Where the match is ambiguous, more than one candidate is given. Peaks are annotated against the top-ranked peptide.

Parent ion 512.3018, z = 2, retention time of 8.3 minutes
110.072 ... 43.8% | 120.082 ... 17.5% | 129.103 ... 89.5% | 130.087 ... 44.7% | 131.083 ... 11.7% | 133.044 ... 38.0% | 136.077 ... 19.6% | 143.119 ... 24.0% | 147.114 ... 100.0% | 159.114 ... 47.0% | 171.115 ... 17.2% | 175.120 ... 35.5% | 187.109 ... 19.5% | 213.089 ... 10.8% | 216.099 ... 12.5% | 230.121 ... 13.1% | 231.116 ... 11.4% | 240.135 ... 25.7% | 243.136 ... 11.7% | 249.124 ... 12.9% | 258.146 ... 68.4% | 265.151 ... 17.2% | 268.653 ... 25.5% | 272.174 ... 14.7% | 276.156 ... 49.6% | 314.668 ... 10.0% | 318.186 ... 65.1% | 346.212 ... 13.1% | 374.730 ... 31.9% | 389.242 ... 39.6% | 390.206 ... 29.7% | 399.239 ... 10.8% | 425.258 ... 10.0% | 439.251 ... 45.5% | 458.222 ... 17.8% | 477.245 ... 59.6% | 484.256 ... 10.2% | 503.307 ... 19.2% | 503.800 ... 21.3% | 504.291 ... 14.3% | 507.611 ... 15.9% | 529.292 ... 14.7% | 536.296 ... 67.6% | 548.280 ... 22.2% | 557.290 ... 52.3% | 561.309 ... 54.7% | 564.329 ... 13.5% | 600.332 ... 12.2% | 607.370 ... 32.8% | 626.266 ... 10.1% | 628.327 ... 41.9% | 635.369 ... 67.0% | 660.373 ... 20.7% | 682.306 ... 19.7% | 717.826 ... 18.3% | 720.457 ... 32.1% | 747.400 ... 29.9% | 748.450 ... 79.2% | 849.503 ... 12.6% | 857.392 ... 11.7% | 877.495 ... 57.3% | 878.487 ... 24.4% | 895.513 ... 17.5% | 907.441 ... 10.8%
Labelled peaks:
y1 147.114
y2 276.156
y3 389.242
b3 399.239
b4 536.296
b4++ 268.653
b5 635.369
b5++ 318.186
b6 748.450
b6++ 374.730
b7 877.495
b7++ 439.251
y1-H2O 129.103
y1-NH3 130.087
y2-H2O 258.146
a5 607.370
a6 720.457
a7 849.503
internal LE 243.136
imm H 110.072
Sequence: RLEHVLEK (confidence 95%)
PTMs: none; Monoisotopic mass: 1022.5873 Da; Precursor mass error: +1.7 ppm; Matched intensity: 51%; Cleavages seen: 5 of 7; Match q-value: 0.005; Neutral mass: 1022.589 Da; Residues the ladder does not order: R1-E3
Probable co-eluting peptide: M[Oxidation]RPGVAC[Carbamidomethyl]SVSQAQK (3+, m/z 512.26): y3 346.212, b4 458.222, b5 557.290, b6 628.327, y6 660.373, y7 747.400, y8 907.441

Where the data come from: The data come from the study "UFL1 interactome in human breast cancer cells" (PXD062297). The sample originates from Homo sapiens. The study seeks binding partners of UFL1 in breast cancer cells. Flag-tagged UFL1 was pulled down from MG132-treated MDA-MB-231 cells and co-precipitated proteins identified by mass spectrometry. Sample conditions: strain: MDA-MB-231; material: cells; genotype: stable expression of Flag-UFL1; treatment: MG132; anti-Flag pull-down of Flag-UFL1; time: 6 h MG132; extract: anti-Flag immunoprecipitate, in-gel tryptic digest. Proteins were proteolysed with trypsin. For these measurements the instrument was Q Exactive and fragmentation was done by HCD.